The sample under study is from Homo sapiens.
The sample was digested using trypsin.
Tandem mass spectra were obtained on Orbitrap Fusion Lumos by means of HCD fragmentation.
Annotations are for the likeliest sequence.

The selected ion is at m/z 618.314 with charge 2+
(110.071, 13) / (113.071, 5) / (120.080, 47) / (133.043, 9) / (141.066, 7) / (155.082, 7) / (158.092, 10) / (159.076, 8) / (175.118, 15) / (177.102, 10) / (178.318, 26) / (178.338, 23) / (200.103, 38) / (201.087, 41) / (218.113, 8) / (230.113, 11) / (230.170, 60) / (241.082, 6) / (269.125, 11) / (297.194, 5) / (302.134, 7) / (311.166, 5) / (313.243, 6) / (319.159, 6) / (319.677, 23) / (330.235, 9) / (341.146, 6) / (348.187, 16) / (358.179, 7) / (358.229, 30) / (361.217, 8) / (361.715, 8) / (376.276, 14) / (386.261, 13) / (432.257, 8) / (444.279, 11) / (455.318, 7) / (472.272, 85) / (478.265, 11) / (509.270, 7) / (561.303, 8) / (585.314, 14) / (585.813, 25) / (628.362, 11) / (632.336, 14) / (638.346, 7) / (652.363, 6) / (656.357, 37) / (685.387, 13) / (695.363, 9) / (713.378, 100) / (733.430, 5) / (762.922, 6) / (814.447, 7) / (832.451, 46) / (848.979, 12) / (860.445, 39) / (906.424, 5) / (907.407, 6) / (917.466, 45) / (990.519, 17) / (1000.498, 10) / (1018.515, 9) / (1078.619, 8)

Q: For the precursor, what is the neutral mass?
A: 1234.613 Da, obtained as 2 × (m/z − 1.00728).

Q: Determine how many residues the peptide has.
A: Length: 10 residues.

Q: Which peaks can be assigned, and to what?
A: {"218.11": "y2", "319.16": "y3", "358.23": "b1", "472.27": "b2", "656.36": "b4", "713.38": "b5", "860.45": "b6", "917.47": "b7", "1018.52": "b8", "200.10": "y2-H2O", "201.09": "y2-NH3", "302.13": "y3-NH3", "638.35": "b4-H2O", "695.36": "b5-H2O", "1000.50": "b8-H2O", "330.24": "a1", "444.28": "a2", "628.36": "a4", "685.39": "a5", "832.45": "a6", "990.52": "a8", "141.07": "int. GT-H2O", "159.08": "int. GT", "230.11": "int. TQ", "120.08": "imm. F", "230.17": "whole tag"}

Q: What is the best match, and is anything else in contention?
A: (tmt)-QNPSGFGTQA
Assignment confidence: confident
Other possibilities: none close

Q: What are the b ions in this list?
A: b1, b2, b4, b5, b6, b7 and b8.

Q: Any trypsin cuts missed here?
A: Count: 0.